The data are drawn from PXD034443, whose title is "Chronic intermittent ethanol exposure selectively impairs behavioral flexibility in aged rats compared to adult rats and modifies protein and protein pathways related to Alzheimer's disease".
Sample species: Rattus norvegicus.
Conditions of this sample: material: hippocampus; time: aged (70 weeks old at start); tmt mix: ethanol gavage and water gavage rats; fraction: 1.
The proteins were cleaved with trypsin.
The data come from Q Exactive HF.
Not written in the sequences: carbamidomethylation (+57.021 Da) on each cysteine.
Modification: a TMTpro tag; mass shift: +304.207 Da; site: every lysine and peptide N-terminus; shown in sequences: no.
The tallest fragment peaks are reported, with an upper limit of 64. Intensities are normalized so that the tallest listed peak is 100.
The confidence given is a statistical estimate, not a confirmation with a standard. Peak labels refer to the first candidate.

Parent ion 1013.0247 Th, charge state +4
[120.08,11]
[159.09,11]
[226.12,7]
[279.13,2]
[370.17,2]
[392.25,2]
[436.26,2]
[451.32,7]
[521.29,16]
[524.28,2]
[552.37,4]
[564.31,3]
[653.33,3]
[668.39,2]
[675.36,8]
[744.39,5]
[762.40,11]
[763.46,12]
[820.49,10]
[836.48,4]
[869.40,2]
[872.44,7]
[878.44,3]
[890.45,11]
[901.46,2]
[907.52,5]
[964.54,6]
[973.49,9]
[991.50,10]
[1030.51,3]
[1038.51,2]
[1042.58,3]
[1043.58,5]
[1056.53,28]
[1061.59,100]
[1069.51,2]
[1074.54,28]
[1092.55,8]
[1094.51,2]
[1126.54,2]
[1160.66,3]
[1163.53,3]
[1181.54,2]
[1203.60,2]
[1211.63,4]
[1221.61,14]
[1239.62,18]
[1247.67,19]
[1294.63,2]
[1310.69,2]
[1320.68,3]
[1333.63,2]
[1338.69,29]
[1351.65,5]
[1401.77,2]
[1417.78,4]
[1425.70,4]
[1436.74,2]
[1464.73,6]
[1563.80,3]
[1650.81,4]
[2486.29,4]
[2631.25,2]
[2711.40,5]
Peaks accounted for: imm. F at 120.08; imm. W at 159.09; PQ internal at 226.12; PGSQ internal at 370.17; b1 at 392.25; PQPL internal at 436.26; y1 at 451.32; b2 at 521.29; PLGAGQ internal at 524.28; y2 at 552.37; PQPLGA internal at 564.31; b4 at 675.36; b5-H2O at 744.39; b5 at 762.40; y4 at 763.46; y5 at 820.49; b6-H2O at 872.44; b6 at 890.45; y6 at 907.52; y7 at 964.54; b7-H2O at 973.49; b7 at 991.50; y8-H2O at 1043.58; y8 at 1061.59; y18²⁺ at 1074.54; b8 at 1092.55; a9 at 1211.63; b9-H2O at 1221.61; b9 at 1239.62; y9 at 1247.67; a10 at 1310.69; b10-H2O at 1320.68; b10 at 1338.69; y11 at 1417.78; b12 at 1563.80; y22 at 2486.29; y24 at 2711.40
Sequences that fit: {"SEPGSQTTFVPQPLGAGQESESLGLWPGSGPNTK": "almost certain"}
Monoisotopic mass: 4048.0675 Da | Error: +0.5 ppm | Bond coverage: 20 of 33 | Protein: Oxysterol-binding protein (Osbp2, D3ZHG4) | Location: 78-111 | Observed mass: 4048.070 Da | Stretches of unproven order: P3-G4, P11-Q12, P13-A16, G17-L23, G24-L25, P31-N32